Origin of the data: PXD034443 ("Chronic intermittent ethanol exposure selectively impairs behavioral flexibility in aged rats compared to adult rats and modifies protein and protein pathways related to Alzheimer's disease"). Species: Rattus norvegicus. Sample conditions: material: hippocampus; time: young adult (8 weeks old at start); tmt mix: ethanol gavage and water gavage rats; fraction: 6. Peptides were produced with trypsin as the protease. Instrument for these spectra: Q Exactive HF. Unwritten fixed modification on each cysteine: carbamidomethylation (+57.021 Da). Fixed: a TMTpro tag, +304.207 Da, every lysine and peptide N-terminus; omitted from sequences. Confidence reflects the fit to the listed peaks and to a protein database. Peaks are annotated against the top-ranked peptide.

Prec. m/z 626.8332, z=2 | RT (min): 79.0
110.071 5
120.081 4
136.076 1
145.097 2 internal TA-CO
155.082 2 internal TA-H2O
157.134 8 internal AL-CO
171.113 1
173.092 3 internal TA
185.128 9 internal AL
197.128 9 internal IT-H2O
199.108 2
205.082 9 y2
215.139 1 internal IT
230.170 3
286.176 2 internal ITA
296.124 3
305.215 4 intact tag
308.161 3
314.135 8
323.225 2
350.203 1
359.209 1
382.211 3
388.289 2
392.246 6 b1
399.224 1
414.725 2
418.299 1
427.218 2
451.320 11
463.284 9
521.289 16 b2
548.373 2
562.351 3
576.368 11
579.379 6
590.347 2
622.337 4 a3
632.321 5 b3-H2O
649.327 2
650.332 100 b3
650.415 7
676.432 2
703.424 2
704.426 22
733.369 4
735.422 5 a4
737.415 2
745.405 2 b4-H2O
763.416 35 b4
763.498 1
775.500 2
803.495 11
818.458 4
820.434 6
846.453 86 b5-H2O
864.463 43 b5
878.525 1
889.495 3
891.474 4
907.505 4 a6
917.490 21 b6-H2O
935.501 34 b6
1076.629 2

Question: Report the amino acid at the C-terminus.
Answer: Aspartate [D].

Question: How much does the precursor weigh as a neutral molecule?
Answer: By the relation M = (m/z − 1.00728) × 2, M is 1251.652 Da.

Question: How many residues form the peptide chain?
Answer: 9 residues long.

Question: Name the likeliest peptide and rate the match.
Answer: SEEITALAD
Estimated confidence: 0.99
Could also be: none

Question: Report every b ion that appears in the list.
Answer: b1, b2, b3, b4, b5 and b6.